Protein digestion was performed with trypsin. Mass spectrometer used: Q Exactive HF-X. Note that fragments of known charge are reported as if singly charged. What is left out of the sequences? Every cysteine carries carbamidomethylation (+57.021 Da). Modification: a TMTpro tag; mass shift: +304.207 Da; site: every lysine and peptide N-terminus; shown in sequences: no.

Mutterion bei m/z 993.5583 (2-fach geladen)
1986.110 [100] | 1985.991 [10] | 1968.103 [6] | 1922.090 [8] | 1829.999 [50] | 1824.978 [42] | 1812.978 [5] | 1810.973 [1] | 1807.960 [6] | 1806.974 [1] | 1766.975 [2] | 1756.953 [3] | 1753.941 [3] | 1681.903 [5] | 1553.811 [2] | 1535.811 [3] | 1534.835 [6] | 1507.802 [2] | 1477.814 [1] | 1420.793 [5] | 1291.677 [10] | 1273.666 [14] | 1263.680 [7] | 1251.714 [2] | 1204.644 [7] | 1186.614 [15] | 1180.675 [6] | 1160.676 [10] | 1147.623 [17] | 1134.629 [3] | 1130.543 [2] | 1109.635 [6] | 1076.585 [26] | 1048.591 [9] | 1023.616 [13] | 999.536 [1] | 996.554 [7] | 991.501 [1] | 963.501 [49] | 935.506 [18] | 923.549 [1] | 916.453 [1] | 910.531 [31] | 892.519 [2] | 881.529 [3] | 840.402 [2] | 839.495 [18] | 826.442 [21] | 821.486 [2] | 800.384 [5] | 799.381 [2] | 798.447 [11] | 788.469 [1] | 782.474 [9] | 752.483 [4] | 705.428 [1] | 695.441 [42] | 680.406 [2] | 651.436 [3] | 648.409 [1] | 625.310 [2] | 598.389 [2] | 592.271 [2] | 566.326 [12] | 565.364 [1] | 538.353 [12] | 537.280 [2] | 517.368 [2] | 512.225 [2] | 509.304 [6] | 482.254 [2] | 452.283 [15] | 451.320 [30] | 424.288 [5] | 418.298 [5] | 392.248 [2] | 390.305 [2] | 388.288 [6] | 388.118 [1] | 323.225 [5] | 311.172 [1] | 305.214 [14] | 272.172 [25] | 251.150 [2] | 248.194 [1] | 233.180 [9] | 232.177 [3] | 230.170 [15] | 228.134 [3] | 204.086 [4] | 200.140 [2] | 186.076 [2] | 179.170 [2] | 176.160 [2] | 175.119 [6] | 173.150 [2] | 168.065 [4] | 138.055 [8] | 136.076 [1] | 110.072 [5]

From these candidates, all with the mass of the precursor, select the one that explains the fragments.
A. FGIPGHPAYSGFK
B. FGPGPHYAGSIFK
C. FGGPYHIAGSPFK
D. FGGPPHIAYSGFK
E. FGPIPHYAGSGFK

FGGPYHIAGSPFK (C).

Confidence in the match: 99%
Peaks accounted for: y_1 +K = 451.32, y_2 +F = 598.39, y_3 +P = 695.44, y_4 +S = 782.47, y_5 +G = 839.50, y_6 +A = 910.53, y_7 +I = 1023.62, y_8 +H = 1160.68, y_10 +PY = 1420.79, y_11 +G = 1477.81, y_12 +G = 1534.84, b_1 +F = 452.28, b_2 +G = 509.30, b_3 +G = 566.33, b_5 +PY = 826.44, b_6 +H = 963.50, b_6 2+ = 482.25, b_7 +I = 1076.59, b_8 +A = 1147.62, b_9 +G = 1204.64, b_10 +S = 1291.68, y_5-H2O = 821.49, y_6-H2O = 892.52, b_10-H2O = 1273.67, a_1 = 424.29, a_5 = 798.45, a_6 = 935.51, a_7 = 1048.59, a_10 = 1263.68, prec = 1986.11, internal-HI = 251.15, immonium H = 110.07, immonium Y = 136.08, tag ion = 305.21